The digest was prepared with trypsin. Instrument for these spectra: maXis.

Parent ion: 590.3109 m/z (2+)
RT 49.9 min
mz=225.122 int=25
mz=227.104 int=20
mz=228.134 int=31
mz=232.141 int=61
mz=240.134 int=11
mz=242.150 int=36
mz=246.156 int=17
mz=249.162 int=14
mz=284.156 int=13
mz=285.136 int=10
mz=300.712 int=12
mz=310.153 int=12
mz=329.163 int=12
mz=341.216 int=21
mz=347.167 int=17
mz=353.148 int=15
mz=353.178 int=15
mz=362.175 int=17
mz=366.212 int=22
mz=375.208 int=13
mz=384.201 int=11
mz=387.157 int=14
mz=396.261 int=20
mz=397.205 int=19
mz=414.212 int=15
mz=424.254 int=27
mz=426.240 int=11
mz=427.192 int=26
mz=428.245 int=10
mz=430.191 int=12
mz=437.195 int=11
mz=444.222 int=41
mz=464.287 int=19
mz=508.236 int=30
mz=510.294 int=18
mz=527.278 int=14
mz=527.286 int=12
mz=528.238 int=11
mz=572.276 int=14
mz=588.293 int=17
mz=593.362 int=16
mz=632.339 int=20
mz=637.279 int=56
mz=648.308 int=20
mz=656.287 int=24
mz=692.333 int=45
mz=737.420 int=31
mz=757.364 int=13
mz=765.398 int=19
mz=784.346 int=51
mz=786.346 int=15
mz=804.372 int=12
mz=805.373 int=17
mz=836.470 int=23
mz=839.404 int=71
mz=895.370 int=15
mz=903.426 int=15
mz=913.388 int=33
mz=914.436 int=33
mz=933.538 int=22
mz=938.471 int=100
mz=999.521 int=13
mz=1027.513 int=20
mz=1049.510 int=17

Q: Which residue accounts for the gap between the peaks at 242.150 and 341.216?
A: The spacing of 99.066 matches valine (V), whose residue mass is 99.068.

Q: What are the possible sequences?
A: LQVFFTPN[+0.9840]GR
Posterior probability: 99%

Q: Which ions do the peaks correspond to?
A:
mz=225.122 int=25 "b2-NH3"
mz=227.104 int=20 "unassigned"
mz=228.134 int=31 "unassigned"
mz=232.141 int=61 "y2"
mz=240.134 int=11 "unassigned"
mz=242.150 int=36 "b2"
mz=246.156 int=17 "unassigned"
mz=249.162 int=14 "unassigned"
mz=284.156 int=13 "unassigned"
mz=285.136 int=10 "unassigned"
mz=300.712 int=12 "unassigned"
mz=310.153 int=12 "unassigned"
mz=329.163 int=12 "unassigned"
mz=341.216 int=21 "b3"
mz=347.167 int=17 "y3"
mz=353.148 int=15 "unassigned"
mz=353.178 int=15 "unassigned"
mz=362.175 int=17 "unassigned"
mz=366.212 int=22 "unassigned"
mz=375.208 int=13 "unassigned"
mz=384.201 int=11 "unassigned"
mz=387.157 int=14 "unassigned"
mz=396.261 int=20 "unassigned"
mz=397.205 int=19 "unassigned"
mz=414.212 int=15 "unassigned"
mz=424.254 int=27 "unassigned"
mz=426.240 int=11 "unassigned"
mz=427.192 int=26 "y4-NH3"
mz=428.245 int=10 "unassigned"
mz=430.191 int=12 "unassigned"
mz=437.195 int=11 "unassigned"
mz=444.222 int=41 "y4"
mz=464.287 int=19 "unassigned"
mz=508.236 int=30 "unassigned"
mz=510.294 int=18 "unassigned"
mz=527.278 int=14 "unassigned"
mz=527.286 int=12 "unassigned"
mz=528.238 int=11 "y5-NH3"
mz=572.276 int=14 "unassigned"
mz=588.293 int=17 "unassigned"
mz=593.362 int=16 "unassigned"
mz=632.339 int=20 "unassigned"
mz=637.279 int=56 "unassigned"
mz=648.308 int=20 "unassigned"
mz=656.287 int=24 "unassigned"
mz=692.333 int=45 "y6"
mz=737.420 int=31 "unassigned"
mz=757.364 int=13 "unassigned"
mz=765.398 int=19 "unassigned"
mz=784.346 int=51 "unassigned"
mz=786.346 int=15 "unassigned"
mz=804.372 int=12 "unassigned"
mz=805.373 int=17 "unassigned"
mz=836.470 int=23 "unassigned"
mz=839.404 int=71 "y7"
mz=895.370 int=15 "unassigned"
mz=903.426 int=15 "unassigned"
mz=913.388 int=33 "unassigned"
mz=914.436 int=33 "unassigned"
mz=933.538 int=22 "unassigned"
mz=938.471 int=100 "y8"
mz=999.521 int=13 "unassigned"
mz=1027.513 int=20 "unassigned"
mz=1049.510 int=17 "y9-NH3"

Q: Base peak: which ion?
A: m/z 938.471 is labelled y8, which refers to the last 8 residues (VFFTPNGR), charge 1+.

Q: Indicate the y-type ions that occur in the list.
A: y2, y3, y4, y6, y7 and y8.

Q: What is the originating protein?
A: Probable inactive histone-lysine N-methyltransferase SUVR2 (SUVR2, Q9FNC7), residues 552 to 561; the same sequence is also encoded elsewhere (other genes: 3).